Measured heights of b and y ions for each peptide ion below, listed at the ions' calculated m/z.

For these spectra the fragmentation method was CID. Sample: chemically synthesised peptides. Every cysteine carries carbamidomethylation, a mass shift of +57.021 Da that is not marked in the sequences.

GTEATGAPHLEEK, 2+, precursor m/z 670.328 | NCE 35
276.155 900 <y2> | 288.119 200 <b3> | 359.156 300 <b4> | 405.198 700 <y3> | 412.219 100 <y7++>
440.730 200 <y8++> | 460.204 800 <b5> | 491.254 700 <y9++> | 517.225 200 <b6> | 518.282 1300 <y4>
526.772 1500 <y10++> | 588.262 1100 <b7> | 591.293 1500 <y11++> | 641.817 300 <y12++> | 655.341 400 <y5>
752.394 9999 <y6> | 822.374 700 <b9> | 823.431 1899 <y7> | 880.452 7699 <y8> | 935.458 1600 <b10>
981.500 4799 <y9> | 1052.537 1700 <y10> | 1064.501 2300 <b11> | 1181.580 200 <y11> | 1193.543 1000 <b12>

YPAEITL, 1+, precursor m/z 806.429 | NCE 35
233.150 200 <y2> | 261.123 400 <b2> | 332.160 700 <b3> | 346.234 100 <y3> | 461.203 4699 <b4>
475.276 300 <y4> | 546.313 6498 <y5> | 574.287 9999 <b5> | 643.366 1000 <y6> | 675.335 3999 <b6>

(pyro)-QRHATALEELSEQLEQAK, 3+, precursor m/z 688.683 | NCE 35
218.150 600 <y2> | 268.140 100 <b2> | 324.664 200 <b6++> | 346.208 1700 <y3> | 358.701 1300 <y6++>
381.206 400 <b7++> | 405.199 200 <b3> | 423.222 200 <y7++> | 445.728 1300 <b8++> | 466.738 400 <y8++>
475.251 4599 <y4> | 476.236 1300 <b4> | 510.249 8598 <b9++> | 523.280 600 <y9++> | 566.791 5000 <b10++>
577.284 400 <b5> | 587.801 200 <y10++> | 588.335 3100 <y5> | 610.307 1700 <b11++> | 648.321 1200 <b6>
652.322 300 <y11++> | 674.828 1400 <b12++> | 708.864 200 <y12++> | 716.394 2400 <y6> | 738.857 7797 <b13++>
744.383 100 <y13++> | 761.405 1200 <b7> | 795.400 5200 <b14++> | 845.436 2700 <y7> | 859.921 9999 <b15++>
890.448 1000 <b8> | 898.955 200 <y16++> | 923.950 8700 <b16++> | 932.468 5800 <y8> | 959.469 8398 <b17++>
1019.490 1600 <b9> | 1045.552 1000 <y9> | 1132.575 900 <b10> | 1174.595 500 <y10> | 1219.607 200 <b11>
1303.638 200 <y11> | 1348.649 200 <b12>

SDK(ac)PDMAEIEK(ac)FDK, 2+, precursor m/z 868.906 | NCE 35
373.172 2800 <b3> | 409.208 500 <y3> | 579.314 1000 <y4> | 585.251 300 <b5> | 682.824 600 <y11++>
708.356 1300 <y5> | 716.292 700 <b6> | 738.340 200 <b12++> | 767.877 4299 <y12++> | 787.329 800 <b7>
795.853 100 <b13++> | 821.440 1100 <y6> | 825.390 400 <y13++> | 916.372 600 <b8> | 950.483 1700 <y7>
1021.520 2099 <y8> | 1029.456 700 <b9> | 1152.561 700 <y9> | 1158.498 600 <b10> | 1267.588 400 <y10>
1328.604 700 <b11> | 1364.640 9999 <y11> | 1475.672 300 <b12> | 1590.699 400 <b13>

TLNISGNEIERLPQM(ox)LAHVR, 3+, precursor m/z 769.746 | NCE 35
329.182 600 <b3> | 411.246 100 <y3> | 442.266 400 <b4> | 482.283 200 <y4> | 484.261 800 <y8++>
529.298 200 <b5> | 540.803 100 <y9++> | 586.320 100 <b6> | 595.367 100 <y5> | 614.320 500 <b11++>
618.853 600 <y10++> | 670.862 500 <b12++> | 683.375 500 <y11++> | 700.362 100 <b7> | 739.917 1100 <y12++>
742.403 400 <y6> | 804.438 400 <y13++> | 829.405 100 <b8> | 856.935 100 <b15++> | 861.459 800 <y14++>
889.970 3601 <y15++> | 933.486 9999 <y16++> | 942.489 100 <b9> | 948.996 100 <b17++> | 967.514 1100 <y8>
990.028 3200 <y17++> | 1017.525 100 <b18++> | 1047.050 7699 <y18++> | 1067.060 400 <b19++> | 1340.717 300 <b12>

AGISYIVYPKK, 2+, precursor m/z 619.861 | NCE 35
242.150 500 <b3> | 275.208 700 <y2> | 329.182 1000 <b4> | 372.261 5698 <y3> | 374.242 100 <y6++>
455.773 400 <y7++> | 492.245 1700 <b5> | 499.289 4199 <y8++> | 535.324 9999 <y4> | 546.808 400 <b10++>
555.832 3601 <y9++> | 584.342 2300 <y10++> | 605.329 1899 <b6> | 634.392 7099 <y5> | 704.398 2400 <b7>
747.476 8798 <y6> | 867.461 1899 <b8> | 910.540 5698 <y7> | 964.514 200 <b9> | 997.572 7499 <y8>
1092.609 500 <b10> | 1110.656 600 <y9>

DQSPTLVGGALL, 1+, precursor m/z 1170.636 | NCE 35
529.334 500 <y6> | 642.419 700 <y7> | 741.378 3300 <b7> | 798.399 600 <b8> | 840.519 2800 <y9>
855.421 600 <b9> | 926.458 5297 <b10> | 927.551 1899 <y10> | 1039.542 9999 <b11> | 1055.609 100 <y11>

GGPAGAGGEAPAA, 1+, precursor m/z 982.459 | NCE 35
411.199 540 <b6> | 468.220 135 <b7> | 525.242 135 <b8> | 572.267 540 <y7> | 643.305 135 <y8>
654.284 1621 <b9> | 700.326 810 <y9> | 725.321 9999 <b10> | 822.374 540 <b11> | 868.416 1756 <y11>
893.411 3379 <b12>

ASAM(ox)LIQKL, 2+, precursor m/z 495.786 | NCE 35
159.076 200 <b2> | 230.114 200 <b3> | 251.173 200 <y4++> | 260.197 4099 <y2> | 377.149 400 <b4>
381.233 300 <y6++> | 388.255 1800 <y3> | 416.752 2400 <y7++> | 430.239 9999 <b8++> | 460.268 1500 <y8++>
490.233 700 <b5> | 501.340 300 <y4> | 603.317 3999 <b6> | 614.424 700 <y5> | 731.376 6801 <b7>
761.459 700 <y6> | 832.496 600 <y7> | 859.471 3100 <b8>

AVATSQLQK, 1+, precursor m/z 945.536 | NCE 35
275.171 300 <y2> | 343.198 700 <b4> | 388.255 3601 <y3> | 430.230 1300 <b5> | 516.314 1800 <y4>
558.288 3200 <b6> | 603.346 4399 <y5> | 671.372 7299 <b7> | 704.394 7597 <y6> | 775.431 9999 <y7>
799.431 3000 <b8> | 874.499 500 <y8>

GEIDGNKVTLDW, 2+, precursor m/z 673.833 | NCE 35
205.097 1200 <y1> | 300.155 500 <b3> | 320.124 6401 <y2> | 415.182 600 <b4> | 433.208 1300 <y3>
457.733 300 <b9++> | 472.204 100 <b5> | 514.275 300 <b10++> | 534.256 2800 <y4> | 571.788 8100 <b11++>
580.801 2400 <y10++> | 586.247 600 <b6> | 633.324 1700 <y5> | 645.322 600 <y11++> | 714.342 1400 <b7>
761.419 900 <y6> | 813.410 5600 <b8> | 875.462 600 <y7> | 914.458 3701 <b9> | 932.484 1700 <y8>
1027.542 9999 <b10> | 1047.510 2700 <y9> | 1142.569 7900 <b11> | 1160.595 500 <y10>

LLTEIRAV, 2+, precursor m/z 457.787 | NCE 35
189.123 200 <y2> | 227.175 3300 <b2> | 328.223 1000 <b3> | 345.224 2199 <y3> | 399.248 2199 <b7++>
401.245 200 <y7++> | 570.350 300 <b5> | 587.351 1100 <y5> | 688.399 9999 <y6> | 726.451 500 <b6>
797.488 700 <b7> | 801.483 300 <y7>

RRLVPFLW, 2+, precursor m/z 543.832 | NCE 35
205.097 2400 <y1> | 263.185 300 <b4++> | 311.711 700 <b5++> | 313.210 500 <b2> | 318.181 2300 <y2>
385.245 6298 <b6++> | 426.294 400 <b3> | 441.787 9999 <b7++> | 465.250 100 <y3> | 465.782 400 <y7++>
525.362 3200 <b4> | 562.302 2600 <y4> | 622.415 100 <b5> | 661.371 600 <y5> | 769.483 1899 <b6>
882.567 1700 <b7> | 930.556 300 <y7>

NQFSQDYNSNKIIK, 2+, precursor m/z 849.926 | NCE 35
243.109 600 <b2> | 260.197 900 <y2> | 373.281 2600 <y3> | 390.177 3601 <b3> | 477.209 800 <b4>
501.376 800 <y4> | 547.796 100 <y9++> | 605.268 500 <b5> | 611.825 200 <y10++> | 615.419 800 <y5>
655.341 1400 <y11++> | 663.789 300 <b11++> | 702.451 3701 <y6> | 720.295 5898 <b6> | 728.875 9999 <y12++>
776.873 900 <b13++> | 792.904 1500 <y13++> | 816.494 3798 <y7> | 883.358 700 <b7> | 979.557 9701 <y8>
997.401 800 <b8> | 1084.433 800 <b9> | 1094.584 6000 <y9> | 1198.476 800 <b10> | 1222.643 2800 <y10>
1309.675 8900 <y11> | 1326.571 1000 <b11> | 1439.655 4099 <b12> | 1456.743 4499 <y12> | 1552.739 2400 <b13>